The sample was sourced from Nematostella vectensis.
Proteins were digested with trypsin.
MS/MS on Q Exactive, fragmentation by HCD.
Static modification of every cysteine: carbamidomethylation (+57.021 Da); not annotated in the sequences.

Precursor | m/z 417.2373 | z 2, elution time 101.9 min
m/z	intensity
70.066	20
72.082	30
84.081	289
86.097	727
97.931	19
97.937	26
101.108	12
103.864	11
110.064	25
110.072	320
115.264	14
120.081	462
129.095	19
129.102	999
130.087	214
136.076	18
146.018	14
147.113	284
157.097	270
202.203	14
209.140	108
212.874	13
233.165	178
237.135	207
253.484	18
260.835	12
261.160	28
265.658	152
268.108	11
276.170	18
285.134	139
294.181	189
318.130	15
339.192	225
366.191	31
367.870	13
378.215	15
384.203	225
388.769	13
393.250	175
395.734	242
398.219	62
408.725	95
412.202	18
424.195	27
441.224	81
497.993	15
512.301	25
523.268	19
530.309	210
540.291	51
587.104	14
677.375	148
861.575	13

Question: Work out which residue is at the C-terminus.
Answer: Lysine (K)

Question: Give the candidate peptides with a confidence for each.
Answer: HVGFVFK
Match confidence: good

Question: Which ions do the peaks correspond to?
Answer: [(72.082, "V immonium"), (84.081, "K-17 immonium"), (101.108, "K immonium"), (110.072, "H immonium"), (120.081, "F immonium"), (129.102, "y1-18"), (130.087, "y1-17"), (147.113, "y1"), (209.140, "a2"), (237.135, "b2"), (276.170, "y2-18"), (294.181, "y2"), (393.250, "y3"), (408.725, "precursor-17^2"), (441.224, "b4"), (512.301, "a5"), (540.291, "b5")]

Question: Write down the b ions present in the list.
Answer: b2, b4 and b5.

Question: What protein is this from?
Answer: PDZ domain-containing protein (NEMVEDRAFT_v1g101975, A7S2D9), residues 170 to 176.

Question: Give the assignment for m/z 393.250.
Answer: Ion: y3. m/z: 393.250. Corresponds to the last 3 residues (VFK), charge 1+.